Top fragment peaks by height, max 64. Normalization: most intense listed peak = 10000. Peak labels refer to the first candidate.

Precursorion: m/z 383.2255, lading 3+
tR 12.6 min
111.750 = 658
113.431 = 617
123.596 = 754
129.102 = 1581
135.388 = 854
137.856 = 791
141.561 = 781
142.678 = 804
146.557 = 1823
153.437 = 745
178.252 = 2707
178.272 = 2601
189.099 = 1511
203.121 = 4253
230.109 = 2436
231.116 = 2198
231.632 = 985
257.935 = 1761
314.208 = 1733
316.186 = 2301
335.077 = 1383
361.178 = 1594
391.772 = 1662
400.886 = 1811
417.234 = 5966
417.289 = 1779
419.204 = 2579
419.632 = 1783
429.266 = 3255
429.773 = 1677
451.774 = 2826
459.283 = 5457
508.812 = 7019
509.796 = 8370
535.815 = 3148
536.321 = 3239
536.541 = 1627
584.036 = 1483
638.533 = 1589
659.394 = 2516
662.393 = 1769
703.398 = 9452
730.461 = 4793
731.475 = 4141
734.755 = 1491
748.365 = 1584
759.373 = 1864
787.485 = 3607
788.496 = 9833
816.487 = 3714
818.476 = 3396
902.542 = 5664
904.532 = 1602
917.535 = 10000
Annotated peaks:
917.54,y8
459.28,y8(2+)
508.81,y9(2+)
730.46,z6
787.49,z7
231.12,b2
419.20,c4
703.40,c6
816.49,c7
509.80,c9(2+)
129.10,y1-18
731.48,z6+1
788.50,z7+1
902.54,z8+1
361.18,c3-1
203.12,a2
316.19,ITT internal
Sequences that fit:
#1 MVNGRKITTK (confidence 99%)
PTMs: none | Elemental formula: C48H90N16O14S | Calculated monoisotopic mass: 1146.6543 Da | Mass error: +0.3 ppm | Matched intensity: 56% | Backbone bonds with an ion: 7 of 9 | Protein match: DnaJ homolog subfamily B member 6 (DNAJB6, O75190) | Location: 197-206 | Protein's organism: Homo sapiens | Order not shown by the fragments: R5-K6

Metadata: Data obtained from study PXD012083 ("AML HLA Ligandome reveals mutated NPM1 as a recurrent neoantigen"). This one is from Homo sapiens. Recorded for this sample: clinical group: acute myeloid leukemia; extract: HLA-bound peptides (immunoprecipitation). Proteolytic digestion was not part of the sample preparation. Precursors were fragmented using EThcD.